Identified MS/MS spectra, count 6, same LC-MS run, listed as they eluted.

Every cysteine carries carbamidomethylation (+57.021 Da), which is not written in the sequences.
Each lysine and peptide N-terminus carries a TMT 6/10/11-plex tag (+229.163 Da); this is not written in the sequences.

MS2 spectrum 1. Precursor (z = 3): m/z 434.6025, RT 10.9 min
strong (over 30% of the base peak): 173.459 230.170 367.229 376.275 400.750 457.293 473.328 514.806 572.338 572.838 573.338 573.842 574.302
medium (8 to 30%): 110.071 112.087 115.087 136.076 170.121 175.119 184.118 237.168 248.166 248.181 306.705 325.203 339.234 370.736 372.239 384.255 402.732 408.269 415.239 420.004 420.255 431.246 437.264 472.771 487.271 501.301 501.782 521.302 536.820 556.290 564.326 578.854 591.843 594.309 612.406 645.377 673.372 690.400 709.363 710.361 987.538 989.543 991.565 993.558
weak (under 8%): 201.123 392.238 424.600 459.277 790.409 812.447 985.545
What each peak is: 112.087 R-NH3 immonium; 230.170 whole tag; 237.168 y2++; 306.705 y3-NH3++; 376.275 y1; 408.269 y5++; 415.239 b6++; 459.277 a3; 473.328 y2; 487.271 b3; 501.301 y7++; 556.290 b4-H2O; 574.302 b4; 612.406 y3-NH3; 645.377 a5; 673.372 b5; 812.447 b6-NH3
Top hit: AGESVRPK
Conf.: 99%
Formula: C51[13C]8H102N14[15N]2O16
Calculated mass: 1300.7869 Da
Cleavages seen: 6 of 7

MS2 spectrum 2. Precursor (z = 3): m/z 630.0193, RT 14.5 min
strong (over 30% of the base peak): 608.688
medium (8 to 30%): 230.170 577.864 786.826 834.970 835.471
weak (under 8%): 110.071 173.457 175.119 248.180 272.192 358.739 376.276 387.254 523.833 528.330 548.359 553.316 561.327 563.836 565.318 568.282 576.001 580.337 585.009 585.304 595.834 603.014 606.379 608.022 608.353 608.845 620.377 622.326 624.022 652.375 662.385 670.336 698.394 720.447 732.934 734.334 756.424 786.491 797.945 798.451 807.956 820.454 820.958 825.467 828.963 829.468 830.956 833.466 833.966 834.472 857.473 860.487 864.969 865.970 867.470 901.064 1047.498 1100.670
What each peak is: 175.119 y1; 230.170 whole tag; 528.330 y7++; 568.282 y5-NH3; 577.864 y8++; 595.834 b6++; 608.688 parent-CH4SO+++; 624.022 parent-H2O+++; 652.375 b7++; 670.336 b4-CH4SO; 698.394 y6; 734.334 b4; 756.424 y11++; 857.473 b11++
Top hit: M[Oxidation]QNDVKLPQGQR
Conf.: 90%
Formula: C74[13C]8H140N22[15N]2O24S
Calculated mass: 1887.0402 Da
Cleavages seen: 6 of 11

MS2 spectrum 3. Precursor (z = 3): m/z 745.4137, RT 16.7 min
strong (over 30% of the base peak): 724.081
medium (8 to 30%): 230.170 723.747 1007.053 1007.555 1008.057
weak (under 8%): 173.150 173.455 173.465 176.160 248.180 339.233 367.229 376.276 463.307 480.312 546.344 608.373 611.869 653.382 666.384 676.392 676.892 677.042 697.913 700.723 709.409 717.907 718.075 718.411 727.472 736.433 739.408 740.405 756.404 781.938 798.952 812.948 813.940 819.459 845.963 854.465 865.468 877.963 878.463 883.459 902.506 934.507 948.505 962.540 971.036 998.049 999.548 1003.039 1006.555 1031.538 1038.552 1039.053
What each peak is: 230.170 whole tag; 339.233 a1; 367.229 b1; 376.276 y1; 463.307 y2; 480.312 b2; 546.344 y3-CH4SO; 608.373 b3; 611.869 b6++; 676.392 b7++; 676.892 b7++ 13C; 718.411 b4-H2O; 724.081 parent-CH4SO+++; 736.433 b4; 739.408 parent-H2O+++; 756.404 b8++; 781.938 y9-CH4SO++; 812.948 b9++; 813.940 y9++; 819.459 y5-CH4SO; 845.963 y10-CH4SO++; 865.468 b5; 877.963 y10++; 878.463 y10++ 13C; 883.459 y5; 902.506 y11-CH4SO++; 934.507 y11++; 948.505 y6-CH4SO
Top hit: HLQQEKECLM[Oxidation]SK
Conf.: 90%
Formula: C87[13C]12H167N22[15N]3O28S2
Calculated mass: 2233.2167 Da
Cleavages seen: 11 of 11

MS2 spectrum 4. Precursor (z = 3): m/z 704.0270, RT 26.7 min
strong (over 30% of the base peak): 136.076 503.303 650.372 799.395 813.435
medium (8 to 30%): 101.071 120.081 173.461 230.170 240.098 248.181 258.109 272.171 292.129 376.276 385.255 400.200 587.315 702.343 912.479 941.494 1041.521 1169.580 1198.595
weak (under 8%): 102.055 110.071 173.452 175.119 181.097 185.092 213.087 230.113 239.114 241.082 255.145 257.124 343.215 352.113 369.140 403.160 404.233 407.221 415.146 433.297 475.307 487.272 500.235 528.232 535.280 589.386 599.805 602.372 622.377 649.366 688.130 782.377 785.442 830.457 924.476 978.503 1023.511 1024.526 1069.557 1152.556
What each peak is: 101.071 Q immonium; 102.055 E immonium; 120.081 F immonium; 136.076 Y immonium; 175.119 y1; 185.092 internal PD-CO; 213.087 internal PD; 230.113 internal QE-CO; 230.170 whole tag; 240.098 internal QE-H2O; 255.145 y2-NH3; 257.124 internal QQ; 258.109 internal QE; 272.171 y2; 292.129 internal YQ; 385.255 y3; 400.200 y7++; 404.233 b2; 415.146 internal PDSD; 475.307 a3; 503.303 b3; 528.232 internal PDSDL; 587.315 y5; 622.377 a4; 650.372 b4; 702.343 y6; 785.442 a5; 799.395 y7; 813.435 b5; 912.479 y8; 941.494 b6; 1023.511 y9-H2O; 1041.521 y9; 1069.557 b7; 1152.556 y10-NH3; 1169.580 y10; 1198.595 b8
Top hit: SSVFYQQELPDSDLPR
Conf.: 99%
Formula: C91[13C]4H145N22[15N]O31
Calculated mass: 2109.0581 Da
Cleavages seen: 13 of 15

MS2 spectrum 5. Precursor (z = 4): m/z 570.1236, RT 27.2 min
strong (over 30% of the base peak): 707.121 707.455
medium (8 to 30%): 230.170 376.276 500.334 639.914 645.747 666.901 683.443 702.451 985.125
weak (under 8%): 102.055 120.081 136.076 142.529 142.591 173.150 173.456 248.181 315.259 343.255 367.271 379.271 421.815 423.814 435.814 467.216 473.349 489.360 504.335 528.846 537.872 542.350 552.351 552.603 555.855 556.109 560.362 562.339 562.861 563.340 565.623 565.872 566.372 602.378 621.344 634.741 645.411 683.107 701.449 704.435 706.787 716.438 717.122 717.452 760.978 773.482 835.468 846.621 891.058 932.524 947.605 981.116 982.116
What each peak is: 102.055 E immonium; 120.081 F immonium; 230.170 whole tag; 315.259 a1; 343.255 b1; 367.271 y2++; 376.276 y1; 379.271 b3++; 423.814 y3++; 435.814 b4++; 473.349 y4++; 500.334 b5++; 528.846 b6++; 537.872 y5++; 565.623 parent-H2O++++; 565.872 parent-NH3++++; 602.378 b7++; 634.741 b11+++; 639.914 y7++; 645.747 y11+++; 666.901 b8++; 704.435 y8++; 716.438 b9++; 760.978 y9++; 846.621 y3
Top hit: IGKIEGFEVLKK
Conf.: 99%
Formula: C96[13C]16H189N19[15N]4O25
Calculated mass: 2276.4643 Da
Cleavages seen: 10 of 11

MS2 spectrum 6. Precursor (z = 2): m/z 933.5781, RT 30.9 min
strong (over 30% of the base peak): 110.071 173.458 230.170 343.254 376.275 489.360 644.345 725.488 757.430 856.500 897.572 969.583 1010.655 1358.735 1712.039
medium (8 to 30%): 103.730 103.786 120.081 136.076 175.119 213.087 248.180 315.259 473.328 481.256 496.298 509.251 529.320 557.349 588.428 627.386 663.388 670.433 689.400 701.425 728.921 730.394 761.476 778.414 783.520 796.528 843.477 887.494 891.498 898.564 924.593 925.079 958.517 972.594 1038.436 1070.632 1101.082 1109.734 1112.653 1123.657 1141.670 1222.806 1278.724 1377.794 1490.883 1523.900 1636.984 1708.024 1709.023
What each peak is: 110.071 H immonium; 230.170 whole tag; 315.259 a1; 343.254 b1; 376.275 y1; 489.360 y2; 529.320 b3; 588.428 y3; 644.345 b4; 689.400 b11++; 725.488 y4; 757.430 b5; 796.528 y5; 856.500 b6; 897.572 y6; 969.583 b7; 1010.655 y7; 1070.632 b8; 1109.734 y8; 1123.657 b9-H2O; 1141.670 b9; 1222.806 y9; 1278.724 b10; 1377.794 b11; 1490.883 b12; 1523.900 y12
Top hit: LGEDIVITAHVLK
Conf.: 99%
Formula: C80[13C]8H150N18[15N]2O23
Calculated mass: 1865.1392 Da
Cleavages seen: 11 of 12

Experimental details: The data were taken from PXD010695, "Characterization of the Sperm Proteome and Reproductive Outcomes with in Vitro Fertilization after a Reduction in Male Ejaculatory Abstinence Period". organism=Homo sapiens. Digestion: trypsin. MS/MS on Orbitrap Fusion, fragmentation by HCD.